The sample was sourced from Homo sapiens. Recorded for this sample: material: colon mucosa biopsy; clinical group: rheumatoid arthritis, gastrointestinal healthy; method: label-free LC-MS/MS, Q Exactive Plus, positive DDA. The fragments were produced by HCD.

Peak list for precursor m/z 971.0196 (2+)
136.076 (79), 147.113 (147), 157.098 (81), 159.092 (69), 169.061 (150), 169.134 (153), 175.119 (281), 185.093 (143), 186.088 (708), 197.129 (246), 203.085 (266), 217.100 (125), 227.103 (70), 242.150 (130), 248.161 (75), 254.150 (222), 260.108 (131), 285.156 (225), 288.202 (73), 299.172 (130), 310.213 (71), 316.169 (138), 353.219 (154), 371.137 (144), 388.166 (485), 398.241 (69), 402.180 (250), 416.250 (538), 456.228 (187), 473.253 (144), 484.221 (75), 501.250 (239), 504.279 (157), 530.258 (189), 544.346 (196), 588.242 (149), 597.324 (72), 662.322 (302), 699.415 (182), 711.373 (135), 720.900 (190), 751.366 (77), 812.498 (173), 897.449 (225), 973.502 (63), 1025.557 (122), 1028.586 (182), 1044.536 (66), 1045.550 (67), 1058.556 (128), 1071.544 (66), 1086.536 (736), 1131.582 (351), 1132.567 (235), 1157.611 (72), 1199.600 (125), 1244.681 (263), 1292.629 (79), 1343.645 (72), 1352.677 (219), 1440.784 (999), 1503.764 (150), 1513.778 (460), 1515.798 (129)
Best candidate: QVC(+57.02)LPVISAENWKPATK 0.99
Chemical formula: C87H141N23O25S; Calculated mass: 1940.0190 Da; Mass error: +2.9 ppm; Explained intensity: 31%; Bonds covered: 7 of 16; Precursor neutral mass: 1940.025 Da; Order not shown by the fragments: Q1-C3, P5-I7, S8-W12, P14-A15
Marked peaks: y1 at 147.113; y2 at 248.161; y4 at 416.250; y5 at 544.346; y10 at 1131.582; y13 at 1440.784; y13++ at 720.900; b3 at 388.166; b4 at 501.250; y4-H2O at 398.241; b3-NH3 at 371.137; b4-NH3 at 484.221; a4 at 473.253; internal-LPV at 310.213; internal-PVISAE at 597.324; immonium W at 159.092